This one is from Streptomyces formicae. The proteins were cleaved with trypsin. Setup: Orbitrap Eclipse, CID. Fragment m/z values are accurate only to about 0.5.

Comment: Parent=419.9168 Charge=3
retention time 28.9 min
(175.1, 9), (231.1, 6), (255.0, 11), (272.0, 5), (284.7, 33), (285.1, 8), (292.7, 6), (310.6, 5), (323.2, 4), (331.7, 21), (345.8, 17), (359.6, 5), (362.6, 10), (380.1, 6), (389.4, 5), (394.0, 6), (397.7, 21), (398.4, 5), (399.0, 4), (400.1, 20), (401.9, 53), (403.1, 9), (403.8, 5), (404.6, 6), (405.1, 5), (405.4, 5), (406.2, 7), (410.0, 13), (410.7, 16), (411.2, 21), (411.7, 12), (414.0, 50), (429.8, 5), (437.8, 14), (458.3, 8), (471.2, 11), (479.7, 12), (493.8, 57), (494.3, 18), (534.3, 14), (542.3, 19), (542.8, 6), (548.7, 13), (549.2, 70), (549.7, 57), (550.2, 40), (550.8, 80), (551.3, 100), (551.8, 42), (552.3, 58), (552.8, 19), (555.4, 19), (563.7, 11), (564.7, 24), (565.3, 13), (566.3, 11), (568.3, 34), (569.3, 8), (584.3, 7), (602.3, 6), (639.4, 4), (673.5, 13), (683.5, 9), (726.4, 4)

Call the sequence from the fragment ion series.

The precursor at m/z 419.9168, charge 3+, has a neutral mass of 1256.729 Da.

y series, C-terminal end first, starting from the mass of water plus a proton (19.018):
y1 175.1: +156.1 = R
y2 272.0: +96.9 = P
y? 400.1: +128.1 = possibly Q, or A + G
y? 471.2: +71.1 = A
y? 568.3: +97.1 = P
y? 639.4: +71.1 = A
y? 726.4: +87.0 = S
Delta mass, final y ion to intact peptide (MH+): 531.3 = possibly A + R, or L/I + N, or Q + V, after taking off the terminal +304.21

Combined: [gap 531.3]SAPA[gap 128.1]PR. These steps give only the mass of each gap.

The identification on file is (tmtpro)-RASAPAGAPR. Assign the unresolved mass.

(tmtpro)-RA accounts for the 531.3 gap (calc. 531.345).
GA accounts for the 128.1 gap (calc. 128.059).
Whole peptide: calculated 1256.727 Da, measured 1256.729.

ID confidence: very high, 99%
Labelled peaks: {"175.1": "y1", "272.0": "y2", "284.7": "y6^2", "345.8": "b4^2", "400.1": "y4", "414.0": "p-H2O^3", "429.8": "b6^2", "458.3": "b7^2", "471.2": "y5", "493.8": "b8^2", "542.3": "b9^2", "568.3": "y6", "569.3": "y6 isotope", "602.3": "b3-NH3", "639.4": "y7", "673.5": "b4-NH3", "726.4": "y8"}